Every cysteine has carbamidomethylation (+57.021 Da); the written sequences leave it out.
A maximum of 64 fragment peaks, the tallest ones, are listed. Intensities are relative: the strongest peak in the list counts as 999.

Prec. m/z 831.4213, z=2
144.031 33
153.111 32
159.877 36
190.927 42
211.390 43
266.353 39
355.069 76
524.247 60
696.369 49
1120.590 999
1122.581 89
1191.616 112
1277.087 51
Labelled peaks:
696.369	y6
1120.590	y11
1191.616	y12 +A
524.247	b6-H2O
Best candidate: SNPATAPGAAQPNNPVR [60%] / other [40%]
Measured neutral mass: 1660.828 Da

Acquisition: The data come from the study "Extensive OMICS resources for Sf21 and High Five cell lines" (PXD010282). The study covers Spodoptera frugiperda and Trichoplusia ni. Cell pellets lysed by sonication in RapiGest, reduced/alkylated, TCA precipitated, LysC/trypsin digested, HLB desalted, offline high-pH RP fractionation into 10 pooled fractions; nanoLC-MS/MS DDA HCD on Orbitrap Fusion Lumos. Conditions of this sample: strain: High Five; material: cells; extract: tryptic peptides, high pH reversed-phase prefractionated; method: MaxQuant Andromeda peak list, HCD FTMS. The digest was prepared with trypsin. Fragments with a clear isotope pattern were recalculated as singly charged ions.